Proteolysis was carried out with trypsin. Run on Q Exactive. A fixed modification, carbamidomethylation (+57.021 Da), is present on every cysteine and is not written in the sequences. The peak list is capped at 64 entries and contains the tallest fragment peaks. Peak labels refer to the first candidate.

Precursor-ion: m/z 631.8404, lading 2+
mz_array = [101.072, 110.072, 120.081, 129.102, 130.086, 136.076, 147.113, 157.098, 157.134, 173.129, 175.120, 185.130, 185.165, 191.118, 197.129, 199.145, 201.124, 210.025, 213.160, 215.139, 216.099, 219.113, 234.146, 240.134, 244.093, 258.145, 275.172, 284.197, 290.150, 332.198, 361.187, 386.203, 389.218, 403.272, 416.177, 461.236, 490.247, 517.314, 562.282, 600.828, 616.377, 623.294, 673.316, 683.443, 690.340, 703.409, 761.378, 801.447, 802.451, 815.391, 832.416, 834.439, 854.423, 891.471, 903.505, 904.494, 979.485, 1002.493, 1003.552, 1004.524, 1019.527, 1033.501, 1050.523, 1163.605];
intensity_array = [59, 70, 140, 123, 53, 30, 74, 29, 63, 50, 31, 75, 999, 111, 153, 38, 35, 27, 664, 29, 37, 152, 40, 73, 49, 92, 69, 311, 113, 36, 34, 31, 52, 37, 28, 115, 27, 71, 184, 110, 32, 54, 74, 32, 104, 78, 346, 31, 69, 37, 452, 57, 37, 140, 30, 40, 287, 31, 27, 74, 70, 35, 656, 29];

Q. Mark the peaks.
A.
m/z 185.165: a2
m/z 213.160: b2
m/z 1050.523: y10
m/z 832.416: y8
m/z 761.378: y7
m/z 284.197: b3
m/z 979.485: y9
m/z 562.282: y5
m/z 219.113: int(AF)
m/z 120.081: imm. F
m/z 129.102: y1-H2O
m/z 461.236: y4
m/z 290.150: int(AFA)
m/z 191.118: int(AF-CO)
m/z 690.340: y6
m/z 258.145: y2-NH3
m/z 185.130: int(IA)
m/z 147.113: y1
m/z 673.316: y6-NH3
m/z 275.172: y2
m/z 802.451: b8
m/z 157.134: int(IA-CO)
m/z 101.072: imm. Q
m/z 130.086: y1-NH3
m/z 815.391: y8-NH3
m/z 332.198: int(IAF)
m/z 1033.501: y10-NH3
m/z 361.187: int(AFAA)
m/z 386.203: y3-H2O
m/z 1163.605: y11
m/z 416.177: int(QTGE)
m/z 490.247: y9²⁺

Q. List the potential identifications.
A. VIAFAAQTGEQK
Confidence: 99%

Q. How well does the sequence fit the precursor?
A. The error is -0.3 ppm, given a calculated m/z of 631.8406.

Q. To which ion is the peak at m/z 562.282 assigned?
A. m/z 562.282 = y5; the last 5 residues (TGEQK), charge 1+.

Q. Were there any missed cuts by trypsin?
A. None.